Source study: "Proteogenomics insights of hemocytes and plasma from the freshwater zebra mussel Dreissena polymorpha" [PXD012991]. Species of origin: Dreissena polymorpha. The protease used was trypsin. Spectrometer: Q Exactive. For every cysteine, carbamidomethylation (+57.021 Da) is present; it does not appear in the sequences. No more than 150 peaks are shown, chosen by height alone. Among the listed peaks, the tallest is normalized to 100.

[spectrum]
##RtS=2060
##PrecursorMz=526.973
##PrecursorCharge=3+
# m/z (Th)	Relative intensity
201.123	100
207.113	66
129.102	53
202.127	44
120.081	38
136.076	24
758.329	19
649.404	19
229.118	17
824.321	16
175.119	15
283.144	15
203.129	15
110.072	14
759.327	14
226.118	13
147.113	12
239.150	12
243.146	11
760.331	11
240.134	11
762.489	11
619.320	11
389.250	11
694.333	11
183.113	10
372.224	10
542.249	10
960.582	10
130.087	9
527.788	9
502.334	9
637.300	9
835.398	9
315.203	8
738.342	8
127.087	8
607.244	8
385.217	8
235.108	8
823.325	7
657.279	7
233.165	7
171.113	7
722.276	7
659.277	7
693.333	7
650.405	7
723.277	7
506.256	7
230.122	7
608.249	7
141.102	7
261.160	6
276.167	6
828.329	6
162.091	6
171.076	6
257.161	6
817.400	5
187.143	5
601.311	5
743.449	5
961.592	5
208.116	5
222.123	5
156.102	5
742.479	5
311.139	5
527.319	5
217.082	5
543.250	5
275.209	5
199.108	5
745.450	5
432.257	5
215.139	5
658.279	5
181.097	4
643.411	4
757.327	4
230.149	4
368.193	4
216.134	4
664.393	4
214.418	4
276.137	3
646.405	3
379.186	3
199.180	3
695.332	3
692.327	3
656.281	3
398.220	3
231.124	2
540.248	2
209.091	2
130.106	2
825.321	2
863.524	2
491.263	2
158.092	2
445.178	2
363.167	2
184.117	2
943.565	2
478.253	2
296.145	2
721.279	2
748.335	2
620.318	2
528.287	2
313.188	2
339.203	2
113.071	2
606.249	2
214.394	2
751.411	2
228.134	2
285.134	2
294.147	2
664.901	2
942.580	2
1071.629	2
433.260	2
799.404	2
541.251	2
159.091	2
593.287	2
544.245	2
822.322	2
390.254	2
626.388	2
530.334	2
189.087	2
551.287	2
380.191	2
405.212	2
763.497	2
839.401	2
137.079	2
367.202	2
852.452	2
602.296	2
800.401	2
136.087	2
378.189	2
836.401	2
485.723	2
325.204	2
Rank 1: SFQKQPTIFLNKK (prob. 0.99)
Modifications: none; Calculated monoisotopic mass: 1577.8930 Da; Share of listed intensity explained: 30%; Source protein: Small ribosomal subunit protein uS17 (DPMN_011404, A0A9D4S2G2); Order not fixed by the main ion series: S1-F2
Identified fragments: 120.081 = imm F | 129.102 = y1-H2O | 130.087 = y1-NH3 | 130.106 = y1-H2O+i | 147.113 = y1 | 207.113 = a2 | 208.116 = a2+i | 235.108 = b2 | 275.209 = y2 | 325.204 = y5²⁺ | 363.167 = b3 | 372.224 = y3-NH3 | 385.217 = internal QKQ | 389.250 = y3 | 390.254 = y3+i | 491.263 = b4 | 502.334 = y4 | 601.311 = b5-H2O | 602.296 = b5-NH3 | 619.320 = b5 | 620.318 = b5+i | 649.404 = y5 | 650.405 = y5+i | 664.393 = y11-NH3²⁺ | 762.489 = y6 | 763.497 = y6+i | 799.404 = b7-H2O | 800.401 = b7-H2O+i | 863.524 = y7 | 942.580 = y8-H2O | 943.565 = y8-NH3 | 960.582 = y8 | 961.592 = y8+i | 1071.629 = y9-NH3